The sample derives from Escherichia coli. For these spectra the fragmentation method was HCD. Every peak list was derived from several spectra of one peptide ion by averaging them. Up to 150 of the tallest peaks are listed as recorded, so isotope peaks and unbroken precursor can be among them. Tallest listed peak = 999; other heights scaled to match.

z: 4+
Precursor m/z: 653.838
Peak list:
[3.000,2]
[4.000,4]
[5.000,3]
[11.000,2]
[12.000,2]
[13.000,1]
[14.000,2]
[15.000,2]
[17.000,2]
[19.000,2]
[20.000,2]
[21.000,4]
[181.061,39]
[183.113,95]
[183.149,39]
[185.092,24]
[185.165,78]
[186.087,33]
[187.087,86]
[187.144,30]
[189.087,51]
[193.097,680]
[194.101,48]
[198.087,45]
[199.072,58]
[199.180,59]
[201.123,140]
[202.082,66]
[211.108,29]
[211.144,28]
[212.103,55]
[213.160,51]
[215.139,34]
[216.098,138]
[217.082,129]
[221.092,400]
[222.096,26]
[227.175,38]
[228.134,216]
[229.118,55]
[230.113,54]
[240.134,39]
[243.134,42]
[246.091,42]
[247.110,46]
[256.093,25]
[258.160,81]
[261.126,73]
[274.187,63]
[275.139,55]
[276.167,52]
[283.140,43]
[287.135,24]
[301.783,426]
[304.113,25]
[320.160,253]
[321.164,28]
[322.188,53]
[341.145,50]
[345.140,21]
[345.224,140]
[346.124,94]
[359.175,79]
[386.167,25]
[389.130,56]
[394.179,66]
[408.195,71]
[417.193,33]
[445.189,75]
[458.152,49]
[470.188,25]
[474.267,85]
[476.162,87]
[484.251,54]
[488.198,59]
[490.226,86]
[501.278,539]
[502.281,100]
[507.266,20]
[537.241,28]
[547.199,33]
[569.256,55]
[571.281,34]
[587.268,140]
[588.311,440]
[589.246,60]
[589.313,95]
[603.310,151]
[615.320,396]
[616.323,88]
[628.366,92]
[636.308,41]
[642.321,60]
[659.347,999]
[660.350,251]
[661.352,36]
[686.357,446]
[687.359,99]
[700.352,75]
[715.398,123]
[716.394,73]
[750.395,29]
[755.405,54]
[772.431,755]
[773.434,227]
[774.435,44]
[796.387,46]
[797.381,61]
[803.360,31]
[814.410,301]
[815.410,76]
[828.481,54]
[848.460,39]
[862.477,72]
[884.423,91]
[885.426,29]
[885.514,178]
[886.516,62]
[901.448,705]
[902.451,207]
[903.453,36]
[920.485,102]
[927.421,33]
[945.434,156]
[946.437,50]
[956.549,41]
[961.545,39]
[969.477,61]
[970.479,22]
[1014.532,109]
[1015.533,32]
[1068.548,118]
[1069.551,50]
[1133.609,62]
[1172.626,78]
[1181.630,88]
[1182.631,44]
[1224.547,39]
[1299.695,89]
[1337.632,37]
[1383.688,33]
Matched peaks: 183.113 (LS-H2O internal); 185.165 (VL-CO internal); 186.087 (AN internal); 189.087 (DT-CO internal); 193.097 (a(2)); 194.101 (a(2) 13C); 199.072 (DT-H2O internal); 199.180 (LL-CO internal); 201.123 (LS internal); 213.160 (VL internal); 215.139 (LE-CO internal); 217.082 (DT internal); 221.092 (b(2)); 222.096 (b(2) 13C); 227.175 (LL internal); 243.134 (LE internal); 274.187 (y(2)); 304.113 (SDT internal); 320.160 (b(3)); 321.164 (b(3) 13C); 345.140 (TGDA internal); 345.224 (y(3)); 386.167 (ANEA internal); 389.130 (DTGD internal); 408.195 (NGHV internal); 417.193 (LSDT internal); 474.267 (y(4)); 571.281 (y(5)-NH3); 588.311 (y(5)); 589.313 (y(5) 13C); 642.321 (y(6)-NH3); 659.347 (y(6)); 660.350 (y(6) 13C); 661.352 (y(6) 13C2); 755.405 (y(7)-NH3); 772.431 (y(7)); 773.434 (y(7) 13C); 774.435 (y(7) 13C2); 885.514 (y(8)); 886.516 (y(8) 13C); 956.549 (y(9)); 969.477 (b(9)); 970.479 (b(9) 13C); 1068.548 (b(10)); 1069.551 (b(10) 13C); 1181.630 (b(11)); 1182.631 (b(11) 13C); 1383.688 (b(13))
Call: GYVLENGHVVLSDTGDALLANEAVR
Est. probability: 99%
Monoisotopic mass: 2611.3242 Da | Intensity explained: 45% | Backbone bonds with an ion: 14 of 24 | From protein: High-affinity branched-chain amino acid transport ATP-binding protein LivF (livF, P22731) | Species: Escherichia coli